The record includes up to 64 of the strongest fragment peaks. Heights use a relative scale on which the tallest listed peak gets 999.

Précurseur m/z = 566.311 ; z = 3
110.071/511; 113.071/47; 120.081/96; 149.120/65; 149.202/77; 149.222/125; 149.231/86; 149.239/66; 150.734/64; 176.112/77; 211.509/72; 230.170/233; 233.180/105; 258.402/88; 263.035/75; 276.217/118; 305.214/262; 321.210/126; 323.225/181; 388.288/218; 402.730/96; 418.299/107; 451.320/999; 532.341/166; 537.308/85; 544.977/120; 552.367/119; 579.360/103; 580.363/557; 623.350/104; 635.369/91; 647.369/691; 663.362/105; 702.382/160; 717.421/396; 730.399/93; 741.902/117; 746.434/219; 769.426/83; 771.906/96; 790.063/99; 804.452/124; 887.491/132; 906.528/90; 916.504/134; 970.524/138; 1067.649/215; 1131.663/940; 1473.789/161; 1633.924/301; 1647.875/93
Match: (+304.21)-LNDVM(+15.99)SHEK(+304.21)
ID confidence: 99%
Modifications: a TMTpro tag on the N-terminus, oxidation on M5 and a TMTpro tag on K9; Formula: C60[13C]14H123N15[15N]4O23S; Calculated monoisotopic mass: 1695.9111 Da; Explained intensity: 47%; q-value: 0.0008; Protein: Arginine-hydroxylase NDUFAF5, mitochondrial (Ndufaf5, A2APY7); Position in protein: 334-342; Organism: Mus musculus; Precursor neutral mass: 1695.911 Da
Fragment assignments: y1 451.320; y2 580.363; y3 717.421; y4 804.452; y4(2+) 402.730; b1 418.299; b2 532.341; b3 647.369; b4 746.434; y5-CH4SO 887.491; b6-CH4SO 916.504; p-CH4SO(3+) 544.977; immonium H 110.071; intact tag 305.214

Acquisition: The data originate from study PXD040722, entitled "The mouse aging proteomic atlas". This sample is of Mus musculus origin. Proteomic atlas of aging across eight mouse tissues (aorta, brain, heart, kidney, liver, lung, gastrocnemius muscle, abdominal skin) from male mice aged 6, 15, 24 and 30 months, with 4 biological replicates per age. Whole-tissue lysates and, for five tissues, a low-soluble protein-enriched fraction were analysed with TMT16plex labelling, so each multiplexed run combines all ages. Sample conditions: strain: C57BL/6J; genotype: wild type; mixed in run: ages 6, 15, 24 and 30 months. Digestion enzyme: trypsin. These spectra were measured on Orbitrap Fusion Lumos.